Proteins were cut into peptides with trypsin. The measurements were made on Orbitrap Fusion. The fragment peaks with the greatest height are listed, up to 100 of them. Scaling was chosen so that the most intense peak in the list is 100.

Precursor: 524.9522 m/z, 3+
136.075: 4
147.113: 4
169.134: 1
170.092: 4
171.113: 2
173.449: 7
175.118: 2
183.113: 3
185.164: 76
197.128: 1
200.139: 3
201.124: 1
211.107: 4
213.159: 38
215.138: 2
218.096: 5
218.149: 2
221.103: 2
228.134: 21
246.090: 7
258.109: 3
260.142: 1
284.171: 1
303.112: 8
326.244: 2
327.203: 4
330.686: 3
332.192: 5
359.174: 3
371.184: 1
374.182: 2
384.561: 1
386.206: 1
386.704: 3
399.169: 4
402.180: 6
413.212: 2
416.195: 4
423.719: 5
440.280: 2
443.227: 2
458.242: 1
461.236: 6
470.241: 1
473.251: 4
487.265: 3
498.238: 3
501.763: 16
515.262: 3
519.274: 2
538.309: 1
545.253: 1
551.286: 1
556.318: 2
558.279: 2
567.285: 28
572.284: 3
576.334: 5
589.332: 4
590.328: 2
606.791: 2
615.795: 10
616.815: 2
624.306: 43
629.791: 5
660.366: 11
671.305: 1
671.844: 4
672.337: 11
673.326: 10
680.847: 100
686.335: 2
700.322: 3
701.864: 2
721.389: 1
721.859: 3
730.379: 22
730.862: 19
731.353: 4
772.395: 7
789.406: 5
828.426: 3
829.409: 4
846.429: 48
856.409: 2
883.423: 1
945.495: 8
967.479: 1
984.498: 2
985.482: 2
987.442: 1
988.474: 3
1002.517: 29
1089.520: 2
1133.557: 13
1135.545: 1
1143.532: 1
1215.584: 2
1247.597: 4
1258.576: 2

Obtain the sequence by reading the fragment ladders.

The neutral mass is 1571.835 Da for the 3+ precursor at m/z 524.9522.

y series | from C-terminus | start H2O + H+ (19.018):
y1 147.113: +128.095 = K
y2 218.149: +71.036 = A
y3 332.192: +114.043 = N
y4 461.236: +129.044 = E
y5 589.332: +128.096 = K
y6 660.366: +71.034 = A
y7 789.406: +129.040 = E
y8 846.429: +57.023 = G
y9 945.495: +99.066 = V
y10 1002.517: +57.022 = G
y11 1133.557: +131.040 = M
y12 1247.597: +114.040 = N
From the final y ion to the full peptide (MH+): 325.25 = unidentified residues

b ions read from the N-terminal end; the starting point is a proton (1.007):
b2 213.159: +212.152 = a mass that would fit L/I + V
b3 326.244: +113.085 = L/I
b4 440.280: +114.036 = N

From these steps alone: [212.152 Da]LNMGVGEAKENAK. Leu and Ile weigh the same, so both are written L.

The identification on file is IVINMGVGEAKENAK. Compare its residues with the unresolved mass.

- IV: calculated 212.152, observed 212.152
The peptide's calculated mass is 1571.834 Da.

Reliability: 0.99
Explained peaks: 147.113 = y1 +K; 218.149 = y2 +A; 332.192 = y3 +N; 461.236 = y4 +E; 589.332 = y5 +K; 660.366 = y6 +A; 330.686 = y6 2+; 789.406 = y7 +E; 846.429 = y8 +G; 423.719 = y8 2+; 945.495 = y9 +V; 473.251 = y9 2+; 1002.517 = y10 +G; 501.763 = y10 2+; 1133.557 = y11 +M; 567.285 = y11 2+; 1247.597 = y12 +N; 624.306 = y12 2+; 680.847 = y13 2+ +I; 730.379 = y14 2+ +V; 213.159 = b2 +IV; 326.244 = b3 +I; 440.280 = b4 +N; 200.139 = y2-H2O; 201.124 = y2-NH3; 443.227 = y4-H2O; 386.206 = y7-H2O 2+; 828.426 = y8-H2O; 829.409 = y8-NH3; 984.498 = y10-H2O; 985.482 = y10-NH3; 558.279 = y11-H2O 2+; 615.795 = y12-NH3 2+; 671.844 = y13-H2O 2+; 672.337 = y13-NH3 2+; 721.859 = y14-NH3 2+; 967.479 = b10-NH3; 185.164 = a2; 519.274 = prec-NH3 3+; 218.096 = internal NM-CO; 228.134 = internal IN; 246.090 = internal NM; 258.109 = internal GEA; 303.112 = internal NMG; 327.203 = internal VIN; 359.174 = internal INM; 402.180 = internal NMGV; 416.195 = internal INMG; 458.242 = internal VINM